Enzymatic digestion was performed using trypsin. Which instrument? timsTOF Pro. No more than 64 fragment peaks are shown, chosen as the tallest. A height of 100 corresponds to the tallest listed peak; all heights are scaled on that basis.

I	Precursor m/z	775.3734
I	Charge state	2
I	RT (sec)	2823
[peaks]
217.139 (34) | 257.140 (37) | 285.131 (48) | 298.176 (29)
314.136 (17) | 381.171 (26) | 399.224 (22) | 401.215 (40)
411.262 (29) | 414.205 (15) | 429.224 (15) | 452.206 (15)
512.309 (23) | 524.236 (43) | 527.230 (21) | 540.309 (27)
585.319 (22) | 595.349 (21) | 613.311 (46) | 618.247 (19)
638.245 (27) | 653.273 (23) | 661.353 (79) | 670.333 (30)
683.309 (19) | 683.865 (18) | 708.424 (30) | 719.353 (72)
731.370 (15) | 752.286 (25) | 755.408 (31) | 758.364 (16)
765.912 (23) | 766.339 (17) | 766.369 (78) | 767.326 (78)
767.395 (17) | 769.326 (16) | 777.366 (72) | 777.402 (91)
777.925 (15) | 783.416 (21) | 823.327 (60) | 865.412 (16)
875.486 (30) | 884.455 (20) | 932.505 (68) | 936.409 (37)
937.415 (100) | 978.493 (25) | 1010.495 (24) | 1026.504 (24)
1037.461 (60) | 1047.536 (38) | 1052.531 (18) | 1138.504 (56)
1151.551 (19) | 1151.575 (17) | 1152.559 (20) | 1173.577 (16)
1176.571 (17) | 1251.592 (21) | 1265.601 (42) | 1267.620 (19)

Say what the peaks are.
{"y4": 524.24, "y5 +E": 653.27, "y6 +N": 767.33, "y8 +GI": 937.42, "y10 +TL": 1151.55, "y11 +N": 1265.60, "b2 +HF": 285.13, "b5 +NTL": 613.31, "b6 +G": 670.33, "b7 +I": 783.42, "b9 +NE": 1026.50, "b10 +F": 1173.58, "b3-H2O": 381.17, "a2": 257.14, "a5": 585.32, "p-H2O++": 766.37, "y10 isotope": 1152.56}

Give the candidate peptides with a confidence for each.
1) HFNTLGINEFDDK	0.99

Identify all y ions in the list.
y4, y5, y6, y8, y10 and y11.

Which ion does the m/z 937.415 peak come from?
m/z 937.415 corresponds to y8, i.e. the last 8 residues (GINEFDDK), charge 1+.